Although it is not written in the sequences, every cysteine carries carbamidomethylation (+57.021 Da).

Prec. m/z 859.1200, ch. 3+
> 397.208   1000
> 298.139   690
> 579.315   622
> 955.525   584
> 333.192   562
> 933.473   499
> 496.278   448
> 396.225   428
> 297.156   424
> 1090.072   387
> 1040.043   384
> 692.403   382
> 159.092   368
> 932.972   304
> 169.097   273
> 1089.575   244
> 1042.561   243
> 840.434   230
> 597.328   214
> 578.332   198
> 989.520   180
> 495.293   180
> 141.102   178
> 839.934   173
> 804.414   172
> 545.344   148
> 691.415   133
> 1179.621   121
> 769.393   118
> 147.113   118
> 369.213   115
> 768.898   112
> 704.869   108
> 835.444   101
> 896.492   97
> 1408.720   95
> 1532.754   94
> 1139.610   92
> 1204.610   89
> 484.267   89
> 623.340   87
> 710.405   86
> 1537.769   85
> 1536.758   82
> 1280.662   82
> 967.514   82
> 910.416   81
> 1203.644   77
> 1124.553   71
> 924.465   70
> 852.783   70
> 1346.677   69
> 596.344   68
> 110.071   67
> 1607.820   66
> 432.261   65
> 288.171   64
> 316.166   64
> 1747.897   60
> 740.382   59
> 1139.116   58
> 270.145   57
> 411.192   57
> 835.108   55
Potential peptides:
1. (+42.01)-AGQVVTIWAAGAGATHSPPTDLVWK (0.99)
Mods: acetylation on the N-terminus; Theoretical neutral mass: 2574.3231 Da; Intensity explained: 46%; Protein: Prelamin-A/C (LMNA, P02545); Location: 491-515; Order taken from the database: A1-Q3, G13-A14, P18-D21
Peak assignments: 147.113 y1 +K, 333.192 y2 +W, 432.261 y3 +V, 545.344 y4 +L, 955.525 y8, 1042.561 y9 +S, 1179.621 y10 +H, 1280.662 y11 +T, 1408.720 y13 +GA, 704.869 y13^2, 740.382 y14^2 +A, 768.898 y15^2 +G, 1607.820 y16 +A, 804.414 y16^2, 839.934 y17^2 +A, 932.972 y18^2 +W, 989.520 y19^2 +I, 1040.043 y20^2 +T, 1089.575 y21^2 +V, 1139.116 y22^2 +V, 316.166 y2-NH3, 924.465 y18-NH3^2, 623.340 int(PPTDLV), 110.071 imm. H, 159.092 imm. W, 769.393 y15^2 iso1, 840.434 y17^2 iso1, 933.473 y18^2 iso1, 1090.072 y21^2 iso1, 1139.610 y22^2 iso1

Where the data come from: The specimen is from Homo sapiens. The proteins had been digested by trypsin. The data were collected using HCD fragmentation.